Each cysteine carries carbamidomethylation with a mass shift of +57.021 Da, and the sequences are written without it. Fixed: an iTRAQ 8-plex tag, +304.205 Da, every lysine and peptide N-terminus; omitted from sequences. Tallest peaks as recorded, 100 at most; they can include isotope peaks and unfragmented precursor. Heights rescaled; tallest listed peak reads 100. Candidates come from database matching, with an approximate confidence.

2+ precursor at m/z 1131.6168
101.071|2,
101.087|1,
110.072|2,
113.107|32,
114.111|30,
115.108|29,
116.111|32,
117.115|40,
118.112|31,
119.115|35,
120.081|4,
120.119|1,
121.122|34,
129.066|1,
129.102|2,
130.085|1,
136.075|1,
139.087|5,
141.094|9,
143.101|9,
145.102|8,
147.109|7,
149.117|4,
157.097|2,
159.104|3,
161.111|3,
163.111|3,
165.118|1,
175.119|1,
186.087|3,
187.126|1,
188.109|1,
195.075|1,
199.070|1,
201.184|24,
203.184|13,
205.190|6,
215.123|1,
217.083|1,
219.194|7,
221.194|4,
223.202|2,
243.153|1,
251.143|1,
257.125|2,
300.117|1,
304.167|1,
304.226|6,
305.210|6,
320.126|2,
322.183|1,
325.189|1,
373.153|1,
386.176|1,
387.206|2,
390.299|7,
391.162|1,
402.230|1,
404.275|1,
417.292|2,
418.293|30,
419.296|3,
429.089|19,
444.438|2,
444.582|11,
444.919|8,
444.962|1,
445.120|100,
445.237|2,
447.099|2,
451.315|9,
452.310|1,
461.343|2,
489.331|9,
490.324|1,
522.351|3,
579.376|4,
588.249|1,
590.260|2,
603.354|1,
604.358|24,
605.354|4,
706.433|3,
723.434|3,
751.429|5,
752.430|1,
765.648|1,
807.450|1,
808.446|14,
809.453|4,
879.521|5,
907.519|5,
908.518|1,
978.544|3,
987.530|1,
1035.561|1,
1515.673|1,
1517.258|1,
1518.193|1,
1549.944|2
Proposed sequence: LADFGVAGQLTDTM[+15.9949]AK
Assignment confidence: secure
Modified residues: oxidation on M14
Precursor error: +0.2 ppm
Intensity explained: 57%
Order taken from the database: Q9-M14
Assignments:
- 101.071: imm Q
- 113.107: reporter
- 114.111: reporter
- 115.108: reporter
- 116.111: reporter
- 117.115: reporter
- 118.112: reporter
- 119.115: reporter
- 120.119: reporter
- 121.122: reporter
- 257.125: int. AGQ
- 304.167: int. FGV
- 305.210: whole tag
- 320.126: int. DFG
- 390.299: a1+
- 391.162: int. ADFG
- 418.293: b1+
- 419.296: b1+ isotope
- 451.315: y1+
- 461.343: a2+
- 489.331: b2+
- 522.351: y2+
- 604.358: b3+
- 605.354: b3+ isotope
- 706.433: y4-CH4SO+
- 723.434: a4+
- 751.429: b4+
- 752.430: y4-H2O+
- 808.446: b5+
- 809.453: b5+ isotope
- 879.521: a6+
- 907.519: b6+
- 908.518: b6+ isotope
- 978.544: b7+
- 1035.561: b8+

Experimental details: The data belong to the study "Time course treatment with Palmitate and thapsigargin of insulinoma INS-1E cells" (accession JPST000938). The sample analysed here came from Rattus rattus. Conditions of this sample: material: INS-1E insulinoma cells; strain: INS-1E. Proteolysis: trypsin. These are HCD spectra acquired on LTQ Orbitrap Velos.